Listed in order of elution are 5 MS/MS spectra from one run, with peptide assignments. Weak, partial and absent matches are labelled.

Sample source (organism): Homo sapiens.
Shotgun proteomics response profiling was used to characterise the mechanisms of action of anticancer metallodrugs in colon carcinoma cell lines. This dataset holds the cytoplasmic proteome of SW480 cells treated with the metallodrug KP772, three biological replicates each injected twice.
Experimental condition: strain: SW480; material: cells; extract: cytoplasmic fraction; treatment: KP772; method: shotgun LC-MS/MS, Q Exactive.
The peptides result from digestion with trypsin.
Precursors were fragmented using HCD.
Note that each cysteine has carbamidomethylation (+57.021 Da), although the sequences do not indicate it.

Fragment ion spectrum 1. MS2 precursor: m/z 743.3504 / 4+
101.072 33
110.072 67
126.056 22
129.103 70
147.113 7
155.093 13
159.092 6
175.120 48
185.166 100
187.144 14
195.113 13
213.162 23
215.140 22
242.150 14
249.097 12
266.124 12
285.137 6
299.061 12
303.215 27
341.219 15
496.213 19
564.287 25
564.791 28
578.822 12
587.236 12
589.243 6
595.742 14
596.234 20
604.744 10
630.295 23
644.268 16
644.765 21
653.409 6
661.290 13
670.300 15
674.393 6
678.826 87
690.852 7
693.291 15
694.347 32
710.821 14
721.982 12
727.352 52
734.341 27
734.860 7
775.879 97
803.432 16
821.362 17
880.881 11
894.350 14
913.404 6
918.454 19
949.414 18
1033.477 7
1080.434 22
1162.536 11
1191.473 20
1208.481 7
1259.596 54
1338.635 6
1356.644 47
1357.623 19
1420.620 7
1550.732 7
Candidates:
- VIQWCTHHKDDPPPPEDDENKEKR, 0.99
Protein: S-phase kinase-associated protein 1 (SKP1, P63208); Residues: 58-81; Order not shown by the fragments: V1-I2, W4-D11, N20-E22
Marked peaks:
- Imm-Q, 101.07
- Imm-H, 110.07
- Imm-W, 159.09
- y1, 175.12
- a2, 185.17
- int PP, 195.11
- b2, 213.16
- int IQ, 242.15
- y2, 303.22
- b3, 341.22
- int HKDD, 496.21
- y10++, 630.30
- b5-NH3, 670.30
- y5, 674.39
- y11++, 678.83
- b11++, 710.82
- y12++, 727.35
- y13++, 775.88
- y6, 803.43
- y7, 918.45
- y8, 1033.48
- y9, 1162.54
- y10, 1259.60
- y11-H2O, 1338.64
- y11, 1356.64
- b11, 1420.62
- y13, 1550.73

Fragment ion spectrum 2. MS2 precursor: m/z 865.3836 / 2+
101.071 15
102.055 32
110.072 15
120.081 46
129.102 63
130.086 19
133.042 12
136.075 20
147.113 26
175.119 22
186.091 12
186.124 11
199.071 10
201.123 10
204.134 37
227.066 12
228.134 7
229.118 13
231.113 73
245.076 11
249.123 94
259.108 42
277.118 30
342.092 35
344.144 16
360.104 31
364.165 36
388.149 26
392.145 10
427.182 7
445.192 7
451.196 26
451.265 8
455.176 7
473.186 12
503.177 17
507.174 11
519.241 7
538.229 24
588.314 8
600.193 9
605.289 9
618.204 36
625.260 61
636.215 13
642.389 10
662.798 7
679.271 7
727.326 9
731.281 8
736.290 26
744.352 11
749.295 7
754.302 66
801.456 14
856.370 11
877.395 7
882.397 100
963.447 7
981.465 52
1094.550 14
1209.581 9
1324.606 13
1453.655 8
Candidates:
- EFEDDLVKESSSCGK, 0.99
Protein: mRNA cap guanine-N(7) methyltransferase (RNMT, O43148); Residues: 61-75; Order not shown by the fragments: E1-F2
Marked peaks:
- a1, 102.06
- Imm-F, 120.08
- y1-H2O, 129.10
- y1-NH3, 130.09
- Imm-C(cam), 133.04
- y1, 147.11
- y2-H2O, 186.12
- int DL-CO, 201.12
- y2, 204.13
- int ED-H2O, 227.07
- int DL, 229.12
- int ED, 245.08
- a2, 249.12
- b2-H2O, 259.11
- b2, 277.12
- int EDD-H2O, 342.09
- int DDL, 344.14
- int EDD, 360.10
- y3, 364.17
- b3-H2O, 388.15
- int FED, 392.15
- y4, 451.20
- int EDDL, 473.19
- b4-H2O, 503.18
- int FEDD, 507.17
- y5, 538.23
- y11++, 605.29
- b5-H2O, 618.20
- y6, 625.26
- b5, 636.22
- y13++, 727.33
- b6-H2O, 731.28
- y7-H2O, 736.29
- b6, 749.30
- y7, 754.30
- precursor-H2O++, 856.37
- y8, 882.40
- y9-H2O, 963.45
- y9, 981.47
- y10, 1094.55
- y11, 1209.58
- y12, 1324.61
- y13, 1453.66

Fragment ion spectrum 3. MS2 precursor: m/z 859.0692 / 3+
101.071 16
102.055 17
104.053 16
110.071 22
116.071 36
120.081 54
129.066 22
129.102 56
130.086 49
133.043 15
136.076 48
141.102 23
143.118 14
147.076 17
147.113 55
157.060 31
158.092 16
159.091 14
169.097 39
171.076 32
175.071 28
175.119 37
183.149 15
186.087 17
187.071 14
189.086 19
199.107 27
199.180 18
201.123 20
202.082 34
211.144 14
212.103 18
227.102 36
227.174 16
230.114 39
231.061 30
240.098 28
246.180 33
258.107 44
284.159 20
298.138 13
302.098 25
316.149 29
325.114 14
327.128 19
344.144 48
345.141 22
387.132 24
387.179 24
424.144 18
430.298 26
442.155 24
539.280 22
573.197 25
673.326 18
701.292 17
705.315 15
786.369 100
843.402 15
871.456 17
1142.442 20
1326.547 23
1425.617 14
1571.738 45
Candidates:
- SSTSNAN[Deamidated]DIIPECADKYYDALVK, 0.45
- SSTSN[Deamidated]ANDIIPECADKYYDALVK, 0.40
- SSTSNANDIIPECADKYYDALVK via the M+1 peak, 0.05
Protein: Ras GTPase-activating-like protein IQGAP2 (IQGAP2, Q13576); Residues: 563-585
Marked peaks (best match):
- Imm-E, 102.06
- y1-H2O, 129.10
- y1-NH3, 130.09
- Imm-C(cam), 133.04
- Imm-Y, 136.08
- a2, 147.08
- y1, 147.11
- b2-H2O, 157.06
- b2, 175.07
- y2, 246.18
- b3-H2O, 258.11
- int AN[Deamidated]D, 302.10
- int N[Deamidated]DI, 344.14
- b4-H2O, 345.14
- int PEC, 387.13
- y4, 430.30
- int PECAD, 573.20
- y11++, 673.33
- int PECADK, 701.29
- y13++, 786.37
- y7, 871.46
- y13, 1571.74

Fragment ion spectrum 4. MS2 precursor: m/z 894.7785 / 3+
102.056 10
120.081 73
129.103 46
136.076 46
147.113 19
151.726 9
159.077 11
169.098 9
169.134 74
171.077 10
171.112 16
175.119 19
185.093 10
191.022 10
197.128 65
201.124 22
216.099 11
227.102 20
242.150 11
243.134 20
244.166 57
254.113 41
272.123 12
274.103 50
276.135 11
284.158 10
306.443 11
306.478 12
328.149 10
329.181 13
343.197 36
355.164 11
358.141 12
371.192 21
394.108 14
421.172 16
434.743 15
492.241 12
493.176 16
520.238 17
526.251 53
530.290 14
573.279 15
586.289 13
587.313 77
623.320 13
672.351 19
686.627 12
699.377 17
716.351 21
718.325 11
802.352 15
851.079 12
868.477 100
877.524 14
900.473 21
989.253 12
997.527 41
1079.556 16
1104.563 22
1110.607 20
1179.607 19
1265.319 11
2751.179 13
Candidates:
- SSPVPEM[Oxidation]LEESQELLEPVVDDVPK, 0.90
Protein: DENN domain-containing protein 4C (DENND4C, Q5VZ89); Residues: 1125-1148; Order not shown by the fragments: S1-P3, P5-L14, P17-V18, V19-V22
Marked peaks:
- Imm-E, 102.06
- y1-H2O, 129.10
- y1, 147.11
- y2, 244.17
- b3-H2O, 254.11
- b3, 272.12
- int SPV, 284.16
- a4, 343.20
- b4, 371.19
- y8++, 434.74
- int PVVDD, 526.25
- y6, 672.35
- y8, 868.48
- y9, 997.53
- y10, 1110.61

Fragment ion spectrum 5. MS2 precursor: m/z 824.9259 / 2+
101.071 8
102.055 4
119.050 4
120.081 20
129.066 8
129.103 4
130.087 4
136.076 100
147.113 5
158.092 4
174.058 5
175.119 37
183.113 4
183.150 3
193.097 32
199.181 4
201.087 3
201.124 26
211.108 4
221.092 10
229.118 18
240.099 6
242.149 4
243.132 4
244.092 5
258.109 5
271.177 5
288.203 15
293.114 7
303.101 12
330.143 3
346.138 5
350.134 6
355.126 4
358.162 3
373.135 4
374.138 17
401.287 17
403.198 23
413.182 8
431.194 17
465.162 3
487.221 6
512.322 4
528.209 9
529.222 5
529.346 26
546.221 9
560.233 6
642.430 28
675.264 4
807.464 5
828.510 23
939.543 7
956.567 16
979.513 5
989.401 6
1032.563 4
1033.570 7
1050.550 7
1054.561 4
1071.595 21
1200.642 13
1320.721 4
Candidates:
- Q[Deamidated]VGYEDQWLQLLR, 0.65
- QVGYEDQWLQLLR via the M+1 peak, 0.25
The extra dalton could be deamidation or an isotope peak.
Protein: Multifunctional procollagen lysine hydroxylase and glycosyltransferase LH3 (PLOD3, O60568); Residues: 616-628
Marked peaks (best match):
- Imm-Q, 101.07
- a1, 102.06
- Imm-Y, 136.08
- y1-NH3, 158.09
- y1, 175.12
- int GY-CO, 193.10
- a2, 201.12
- b2-H2O, 211.11
- int GY, 221.09
- b2, 229.12
- int LQ, 242.15
- int DQ, 244.09
- y2-NH3, 271.18
- y2, 288.20
- int YE, 293.11
- int GYE, 350.13
- int EDQ-H2O, 355.13
- int EDQ, 373.14
- y3, 401.29
- b4-H2O, 431.19
- int GYED, 465.16
- y4-NH3, 512.32
- y4, 529.35
- b5-H2O, 560.23
- y5, 642.43
- b6-H2O, 675.26
- y6, 828.51
- y7-NH3, 939.54
- y7, 956.57
- b8-H2O, 989.40
- y8-NH3, 1054.56
- y8, 1071.60
- y9, 1200.64